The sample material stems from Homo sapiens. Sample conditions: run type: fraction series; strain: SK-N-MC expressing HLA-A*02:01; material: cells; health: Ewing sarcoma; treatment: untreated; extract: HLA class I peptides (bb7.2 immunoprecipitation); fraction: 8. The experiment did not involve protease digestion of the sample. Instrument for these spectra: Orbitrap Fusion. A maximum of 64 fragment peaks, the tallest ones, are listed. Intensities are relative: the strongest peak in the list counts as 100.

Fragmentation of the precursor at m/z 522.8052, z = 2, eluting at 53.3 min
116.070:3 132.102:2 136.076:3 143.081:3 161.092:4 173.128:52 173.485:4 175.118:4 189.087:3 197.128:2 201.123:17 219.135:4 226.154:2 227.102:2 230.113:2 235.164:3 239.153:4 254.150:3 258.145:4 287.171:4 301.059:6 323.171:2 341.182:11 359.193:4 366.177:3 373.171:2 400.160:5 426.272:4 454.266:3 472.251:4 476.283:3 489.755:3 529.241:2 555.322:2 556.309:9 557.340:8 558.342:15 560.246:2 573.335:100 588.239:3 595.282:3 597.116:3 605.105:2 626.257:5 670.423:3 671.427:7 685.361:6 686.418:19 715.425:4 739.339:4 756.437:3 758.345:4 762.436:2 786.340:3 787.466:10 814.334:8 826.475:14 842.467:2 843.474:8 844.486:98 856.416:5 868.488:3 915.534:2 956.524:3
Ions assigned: y1 = 175.118, y4 = 476.283, y5 = 573.335, y5++ = 287.171, y6 = 686.418, y7 = 787.466, y8 = 844.486, b2 = 201.123, b3 = 258.145, b4 = 359.193, y5-H2O = 555.322, y5-NH3 = 556.309, y8-H2O = 826.475, b4-H2O = 341.182, b5-H2O = 454.266, a2 = 173.128
Proposed peptide: SLGTIPSLTR
Confidence: almost certain, 99%
PTMs: none
Molecular formula: C45H81N13O15
Theoretical neutral mass: 1043.5975 Da
Backbone bonds with an ion: 6 of 9
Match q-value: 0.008
Protein match: Transmembrane protein 201 (TMEM201, Q5SNT2)
Location: 454-463
Taxon: Homo sapiens